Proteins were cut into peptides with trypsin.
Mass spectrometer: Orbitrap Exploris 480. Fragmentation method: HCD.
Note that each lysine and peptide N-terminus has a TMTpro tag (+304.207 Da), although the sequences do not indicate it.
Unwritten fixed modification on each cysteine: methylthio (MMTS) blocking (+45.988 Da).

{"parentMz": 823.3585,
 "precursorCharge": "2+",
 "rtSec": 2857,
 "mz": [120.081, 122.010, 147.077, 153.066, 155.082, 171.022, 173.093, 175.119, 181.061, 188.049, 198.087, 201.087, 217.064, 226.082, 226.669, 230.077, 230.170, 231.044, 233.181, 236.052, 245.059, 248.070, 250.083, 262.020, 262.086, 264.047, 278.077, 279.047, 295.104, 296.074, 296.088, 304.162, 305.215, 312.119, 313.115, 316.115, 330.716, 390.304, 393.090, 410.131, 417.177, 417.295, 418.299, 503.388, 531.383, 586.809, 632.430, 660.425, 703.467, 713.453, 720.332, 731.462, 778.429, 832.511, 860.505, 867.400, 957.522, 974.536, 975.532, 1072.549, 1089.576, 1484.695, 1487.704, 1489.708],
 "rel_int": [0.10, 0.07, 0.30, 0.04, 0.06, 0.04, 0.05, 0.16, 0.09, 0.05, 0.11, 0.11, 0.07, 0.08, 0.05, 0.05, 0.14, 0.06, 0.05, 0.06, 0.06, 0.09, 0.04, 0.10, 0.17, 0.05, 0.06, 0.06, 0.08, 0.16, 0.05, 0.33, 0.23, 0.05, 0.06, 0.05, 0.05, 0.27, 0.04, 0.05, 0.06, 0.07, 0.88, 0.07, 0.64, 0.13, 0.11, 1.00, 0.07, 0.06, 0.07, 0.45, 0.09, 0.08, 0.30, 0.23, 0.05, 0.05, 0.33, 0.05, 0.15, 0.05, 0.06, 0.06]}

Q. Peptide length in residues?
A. 11 residues in total.

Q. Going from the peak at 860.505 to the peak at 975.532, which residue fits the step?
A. A gap of 115.027 fits aspartate (D), residue mass 115.027.

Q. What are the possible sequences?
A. LIEAEDNM[Oxidation]NCQ 99%

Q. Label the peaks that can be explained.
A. 147.077 y1, 173.093 internal EA-CO, 201.087 internal EA, 230.077 internal DN, 236.052 internal NC-CO, 262.086 internal NM[Oxidation], 264.047 internal NC, 279.047 y2-NH3, 296.074 y2, 305.215 cleaved tag, 316.115 internal AED, 390.304 a1, 393.090 y3-NH3, 418.299 b1, 503.388 a2, 531.383 b2, 632.430 a3, 660.425 b3, 703.467 a4, 713.453 b4-H2O, 731.462 b4, 832.511 a5, 860.505 b5, 957.522 b6-H2O, 975.532 b6, 1072.549 b7-NH3, 1089.576 b7

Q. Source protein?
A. Small nuclear ribonucleoprotein Sm D3 (SNRPD3, P62318), residues 32 to 42.

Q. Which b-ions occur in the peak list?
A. b1, b2, b3, b4, b5, b6 and b7.

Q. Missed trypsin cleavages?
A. Zero missed sites.